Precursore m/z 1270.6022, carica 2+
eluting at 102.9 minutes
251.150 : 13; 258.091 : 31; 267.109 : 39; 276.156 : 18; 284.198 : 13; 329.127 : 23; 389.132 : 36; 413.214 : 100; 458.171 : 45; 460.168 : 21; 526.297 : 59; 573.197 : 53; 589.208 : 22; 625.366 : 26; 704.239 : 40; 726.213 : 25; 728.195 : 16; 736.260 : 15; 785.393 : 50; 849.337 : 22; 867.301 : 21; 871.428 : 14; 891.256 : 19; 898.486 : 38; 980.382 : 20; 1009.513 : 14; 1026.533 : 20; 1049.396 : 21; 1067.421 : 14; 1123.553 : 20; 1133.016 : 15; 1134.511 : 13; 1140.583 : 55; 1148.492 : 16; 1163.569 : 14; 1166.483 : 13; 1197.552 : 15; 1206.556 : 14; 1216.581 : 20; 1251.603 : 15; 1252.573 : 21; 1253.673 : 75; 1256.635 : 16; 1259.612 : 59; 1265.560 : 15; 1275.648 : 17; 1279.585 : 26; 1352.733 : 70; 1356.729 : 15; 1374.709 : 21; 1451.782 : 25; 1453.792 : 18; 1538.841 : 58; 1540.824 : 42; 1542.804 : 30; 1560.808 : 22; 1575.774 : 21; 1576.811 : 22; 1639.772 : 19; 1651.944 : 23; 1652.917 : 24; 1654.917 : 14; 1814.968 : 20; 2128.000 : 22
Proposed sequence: unassigned
Observed mass: 2539.190 Da

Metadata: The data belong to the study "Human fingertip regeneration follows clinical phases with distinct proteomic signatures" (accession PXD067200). Derived from Homo sapiens. Experimental condition: material: wound fluid; clinical group: fingertip amputation wound; treatment: silicone finger cap. Enzyme: trypsin. Spectra from Q Exactive HF.